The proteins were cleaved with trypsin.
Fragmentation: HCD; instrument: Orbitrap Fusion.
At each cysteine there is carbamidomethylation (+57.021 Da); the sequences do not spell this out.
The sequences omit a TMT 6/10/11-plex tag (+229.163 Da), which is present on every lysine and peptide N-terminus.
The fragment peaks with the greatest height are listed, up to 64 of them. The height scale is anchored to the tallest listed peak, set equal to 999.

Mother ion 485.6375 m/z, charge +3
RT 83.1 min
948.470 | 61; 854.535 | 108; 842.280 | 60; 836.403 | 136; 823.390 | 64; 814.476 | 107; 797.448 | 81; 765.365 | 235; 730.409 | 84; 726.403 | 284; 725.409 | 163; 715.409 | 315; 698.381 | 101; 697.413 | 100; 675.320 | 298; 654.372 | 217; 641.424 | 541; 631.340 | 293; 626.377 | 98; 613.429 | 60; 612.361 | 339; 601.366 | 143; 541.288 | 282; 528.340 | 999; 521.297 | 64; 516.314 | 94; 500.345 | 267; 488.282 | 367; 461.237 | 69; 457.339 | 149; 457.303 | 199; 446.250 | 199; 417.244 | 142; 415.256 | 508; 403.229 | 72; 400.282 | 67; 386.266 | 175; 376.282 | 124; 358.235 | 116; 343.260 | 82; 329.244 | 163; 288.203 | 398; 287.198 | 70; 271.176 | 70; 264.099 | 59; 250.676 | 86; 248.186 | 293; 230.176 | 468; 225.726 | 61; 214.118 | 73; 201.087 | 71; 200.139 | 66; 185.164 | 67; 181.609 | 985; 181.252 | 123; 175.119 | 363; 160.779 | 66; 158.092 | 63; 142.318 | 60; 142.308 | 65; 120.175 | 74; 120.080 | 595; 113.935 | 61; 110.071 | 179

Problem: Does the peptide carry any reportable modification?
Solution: None.

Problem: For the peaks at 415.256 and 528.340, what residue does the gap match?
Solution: Taking the difference yields 113.084, in agreement with leucine or isoleucine (L/I), residue mass 113.084.

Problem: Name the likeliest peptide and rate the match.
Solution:
1. QGIIVNLAELR: 0.99

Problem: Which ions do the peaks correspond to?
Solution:
  158.09 y1-17
  175.12 y1
  271.18 y2-17
  288.20 y2
  415.26 b2
  417.24 y3
  488.28 y4
  500.35 a3
  528.34 b3
  601.37 y5
  641.42 b4
  698.38 y6-17
  715.41 y6
  797.45 y7-17
  814.48 y7
  854.54 b6